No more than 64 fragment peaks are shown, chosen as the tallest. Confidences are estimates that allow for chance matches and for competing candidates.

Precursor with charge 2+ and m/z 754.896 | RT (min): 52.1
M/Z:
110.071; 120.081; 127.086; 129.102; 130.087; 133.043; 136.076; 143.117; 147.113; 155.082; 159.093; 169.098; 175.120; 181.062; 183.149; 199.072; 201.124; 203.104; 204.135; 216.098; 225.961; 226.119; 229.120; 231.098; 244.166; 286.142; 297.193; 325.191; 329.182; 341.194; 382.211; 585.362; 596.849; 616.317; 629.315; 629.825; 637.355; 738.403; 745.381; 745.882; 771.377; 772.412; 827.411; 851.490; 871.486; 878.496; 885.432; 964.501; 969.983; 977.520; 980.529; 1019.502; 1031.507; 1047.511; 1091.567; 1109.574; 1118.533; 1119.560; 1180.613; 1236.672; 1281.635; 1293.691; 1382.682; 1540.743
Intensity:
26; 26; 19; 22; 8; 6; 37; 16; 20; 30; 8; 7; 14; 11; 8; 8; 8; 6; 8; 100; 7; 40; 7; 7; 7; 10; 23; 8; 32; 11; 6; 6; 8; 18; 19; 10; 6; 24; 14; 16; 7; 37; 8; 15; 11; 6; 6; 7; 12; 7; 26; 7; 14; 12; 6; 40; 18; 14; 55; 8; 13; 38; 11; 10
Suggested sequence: SQLAEEITFETLK
Est. probability: 99%
Molecular formula: C67H109N15O24
Cleavages seen: 9 of 12
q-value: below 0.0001
Neutral mass: 1507.777 Da
Fragment assignments: 147.113 is y_1, 637.355 is y_5, 738.403 is y_6, 851.490 is y_7, 980.529 is y_8, 1109.574 is y_9, 1180.613 is y_10, 1293.691 is y_11, 216.098 is b_2, 329.182 is b_3, 1019.502 is b_9, 129.102 is y_1-H2O, 130.087 is y_1-NH3, 1091.567 is y_9-H2O, 199.072 is b_2-NH3, 382.211 is b_4-H2O, 203.104 is int. ET-CO, 231.098 is int. ET, 120.081 is F immonium
Likely co-fragmented peptide: GPAVGIDLGTTYSC(+57.02)VGVFQHGK (3+), giving 155.082 is b_2, 204.135 is y_2, 226.119 is b_3, 341.194 is y_3, 616.317 is y_5, 772.412 is y_7, 1031.507 is y_9, 1118.533 is y_10

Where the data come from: Species of origin: Scophthalmus maximus. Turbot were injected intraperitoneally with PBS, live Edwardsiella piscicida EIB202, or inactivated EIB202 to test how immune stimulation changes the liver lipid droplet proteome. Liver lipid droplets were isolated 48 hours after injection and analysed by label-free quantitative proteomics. Experimental condition: material: liver lipid droplets; time: 48 hours post-injection; treatment: PBS injection (control). Protease for the digest: trypsin. MS/MS on Q Exactive HF, fragmentation by HCD.